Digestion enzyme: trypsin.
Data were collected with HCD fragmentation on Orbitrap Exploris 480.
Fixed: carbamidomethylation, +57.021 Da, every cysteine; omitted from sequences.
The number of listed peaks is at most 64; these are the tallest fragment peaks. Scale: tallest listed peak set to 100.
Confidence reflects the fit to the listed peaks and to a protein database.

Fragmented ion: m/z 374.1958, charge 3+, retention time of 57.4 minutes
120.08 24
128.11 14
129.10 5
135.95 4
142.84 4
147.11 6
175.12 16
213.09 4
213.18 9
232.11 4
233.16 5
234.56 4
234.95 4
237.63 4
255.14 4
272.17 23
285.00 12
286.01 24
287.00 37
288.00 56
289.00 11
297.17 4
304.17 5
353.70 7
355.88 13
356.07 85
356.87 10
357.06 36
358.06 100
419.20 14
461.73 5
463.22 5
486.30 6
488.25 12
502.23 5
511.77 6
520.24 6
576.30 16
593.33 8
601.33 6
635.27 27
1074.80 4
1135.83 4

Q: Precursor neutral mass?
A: 1119.566 Da [(m/z − 1.00728) × 3].

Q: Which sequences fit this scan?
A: RFDTDLTPR (prob. 0.99)

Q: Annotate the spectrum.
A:
F immonium 120.08
y1 175.12
y2-NH3 255.14
y2 272.17
b2 304.17
b3 419.20
y4 486.30
b4-H2O 502.23
b4 520.24
y5 601.33
b5 635.27